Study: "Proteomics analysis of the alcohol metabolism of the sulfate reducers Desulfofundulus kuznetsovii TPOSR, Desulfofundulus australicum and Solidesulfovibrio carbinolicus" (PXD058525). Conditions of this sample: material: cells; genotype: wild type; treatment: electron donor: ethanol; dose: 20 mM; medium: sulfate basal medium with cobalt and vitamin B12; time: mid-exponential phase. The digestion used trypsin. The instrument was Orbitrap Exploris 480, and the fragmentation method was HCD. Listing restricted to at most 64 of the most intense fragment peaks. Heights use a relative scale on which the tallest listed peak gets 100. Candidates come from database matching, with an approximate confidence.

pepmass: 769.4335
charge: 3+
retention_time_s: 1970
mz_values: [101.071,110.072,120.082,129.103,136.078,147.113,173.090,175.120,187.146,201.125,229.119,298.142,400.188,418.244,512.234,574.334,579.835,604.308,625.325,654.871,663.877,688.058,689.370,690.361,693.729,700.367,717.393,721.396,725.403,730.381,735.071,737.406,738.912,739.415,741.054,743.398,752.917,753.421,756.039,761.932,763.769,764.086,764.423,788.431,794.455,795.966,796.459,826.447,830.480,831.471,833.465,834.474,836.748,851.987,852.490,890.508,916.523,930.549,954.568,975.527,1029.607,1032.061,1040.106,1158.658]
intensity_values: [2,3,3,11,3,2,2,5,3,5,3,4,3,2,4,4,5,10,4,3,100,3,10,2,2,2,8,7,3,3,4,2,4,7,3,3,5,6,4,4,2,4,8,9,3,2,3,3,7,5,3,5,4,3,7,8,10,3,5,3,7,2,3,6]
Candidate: VEGNKLTLSGIDKVLLGETAAR with a sodium ion in place of a proton (+21.982 Da); the site is not settled (confidence 0.40)
Ion assignments: y1+ = 175.120 | a2+ = 201.125 | b2+ = 229.119 | b4+ = 400.188 | y4+ = 418.244 | y6+ = 604.308 | b12++ = 625.325 | b13++ = 689.370 | y7-NH3+ = 700.367 | y7+ = 717.393 | b14++ = 738.912 | b14++ isotope = 739.415 | parent-NH3+++ = 763.769 | y8+ = 830.480 | y16++ = 833.465 | b16++ = 851.987